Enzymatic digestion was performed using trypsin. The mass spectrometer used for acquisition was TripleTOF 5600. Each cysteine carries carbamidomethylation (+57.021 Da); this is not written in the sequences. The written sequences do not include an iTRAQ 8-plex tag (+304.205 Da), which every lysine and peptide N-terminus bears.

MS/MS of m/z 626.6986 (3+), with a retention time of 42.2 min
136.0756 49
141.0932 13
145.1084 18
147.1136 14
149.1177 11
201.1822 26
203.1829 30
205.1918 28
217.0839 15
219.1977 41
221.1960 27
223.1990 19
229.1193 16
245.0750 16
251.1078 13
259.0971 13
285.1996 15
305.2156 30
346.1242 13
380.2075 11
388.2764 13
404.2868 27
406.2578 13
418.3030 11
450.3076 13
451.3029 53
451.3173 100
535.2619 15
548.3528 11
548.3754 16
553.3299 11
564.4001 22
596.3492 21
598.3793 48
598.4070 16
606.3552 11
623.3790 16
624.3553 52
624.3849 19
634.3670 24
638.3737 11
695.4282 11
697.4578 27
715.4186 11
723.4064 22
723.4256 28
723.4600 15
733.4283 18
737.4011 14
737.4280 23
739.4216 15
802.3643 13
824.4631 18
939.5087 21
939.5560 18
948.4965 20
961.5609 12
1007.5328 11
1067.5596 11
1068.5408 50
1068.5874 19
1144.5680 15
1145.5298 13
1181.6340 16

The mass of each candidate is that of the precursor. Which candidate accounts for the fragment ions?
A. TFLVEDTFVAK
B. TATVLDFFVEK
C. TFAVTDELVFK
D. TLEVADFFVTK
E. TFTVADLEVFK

C, TFAVTDELVFK. Matched fragment ions of the b and y series: 3 for A, 2 for B, 10 for C, 2 for D and 7 for E.

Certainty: firm
Marked peaks: 346.1242 int. TDE, 406.2578 b1, 451.3173 y1, 553.3299 b2, 598.3793 y2, 606.3552 b3-H2O, 624.3553 b3, 697.4578 y3, 723.4256 b4, 939.5087 b6, 1068.5408 b7, 1181.6340 b8